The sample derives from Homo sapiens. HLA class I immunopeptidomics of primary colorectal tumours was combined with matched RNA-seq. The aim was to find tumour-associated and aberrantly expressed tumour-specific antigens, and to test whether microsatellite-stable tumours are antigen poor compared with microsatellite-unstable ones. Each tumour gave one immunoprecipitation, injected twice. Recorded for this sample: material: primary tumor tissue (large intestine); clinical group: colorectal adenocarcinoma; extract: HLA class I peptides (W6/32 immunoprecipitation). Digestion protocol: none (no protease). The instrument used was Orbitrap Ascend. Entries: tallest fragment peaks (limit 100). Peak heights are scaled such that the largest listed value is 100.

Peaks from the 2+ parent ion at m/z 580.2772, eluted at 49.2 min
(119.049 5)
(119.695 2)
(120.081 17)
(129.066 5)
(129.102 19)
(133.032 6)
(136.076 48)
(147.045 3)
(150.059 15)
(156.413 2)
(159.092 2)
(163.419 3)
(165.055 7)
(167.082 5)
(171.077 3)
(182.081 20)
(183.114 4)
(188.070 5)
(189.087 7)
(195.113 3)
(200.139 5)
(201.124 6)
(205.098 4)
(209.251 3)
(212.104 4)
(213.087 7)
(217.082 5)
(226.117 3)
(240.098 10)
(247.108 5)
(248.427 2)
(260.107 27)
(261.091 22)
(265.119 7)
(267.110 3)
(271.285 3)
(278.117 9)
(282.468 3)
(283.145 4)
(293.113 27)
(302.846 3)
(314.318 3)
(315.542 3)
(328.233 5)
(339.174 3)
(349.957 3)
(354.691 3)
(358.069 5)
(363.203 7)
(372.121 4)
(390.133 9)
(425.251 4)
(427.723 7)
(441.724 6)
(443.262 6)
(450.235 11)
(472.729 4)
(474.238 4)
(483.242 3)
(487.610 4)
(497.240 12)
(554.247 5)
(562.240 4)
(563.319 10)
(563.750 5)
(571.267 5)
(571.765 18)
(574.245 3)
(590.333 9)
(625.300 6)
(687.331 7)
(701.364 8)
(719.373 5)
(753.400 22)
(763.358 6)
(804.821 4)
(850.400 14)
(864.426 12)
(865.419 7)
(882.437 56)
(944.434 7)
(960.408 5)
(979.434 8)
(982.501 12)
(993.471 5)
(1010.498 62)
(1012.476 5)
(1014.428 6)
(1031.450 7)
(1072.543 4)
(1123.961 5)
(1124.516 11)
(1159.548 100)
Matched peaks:
y(1)	150.059
y(2)	278.117
y(7)	960.408
y(8)	1031.450
b(2)	200.139
b(3)	328.233
b(4)	443.262
b(5)	590.333
b(6)	753.400
b(7)	882.437
b(7)(2+)	441.724
b(8)	1010.498
y(2)-H2O	260.107
y(2)-NH3	261.091
y(3)-NH3	390.133
y(8)-NH3	1014.428
b(2)-NH3	183.114
b(4)-H2O	425.251
b(7)-H2O	864.426
b(7)-NH3	865.419
b(8)-NH3	993.471
b(8)-NH3(2+)	497.240
a(8)	982.501
parent-H2O(2+)	571.267
parent-NH3(2+)	571.765
parent	1159.548
int. YE-CO	265.119
int. YE	293.113
imm. F	120.081
imm. Y	136.076
ID: KAKDFYEQM (near certain)
Monoisotopic mass: 1158.5379 Da
Precursor error: +1.6 ppm
Explained intensity: 62%
Backbone bonds with an ion: 8 of 8
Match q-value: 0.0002
Protein's organism: Homo sapiens
Observed mass: 1158.540 Da
Order not fixed by the main ion series: none
Apparently also in the isolation window: SENKDLYEY [z=2] - y(1) 182.081, b(2) 217.082, b(5) 574.245, b(6) 687.331, b(7) 850.400, y(7) 944.434, b(8) 979.434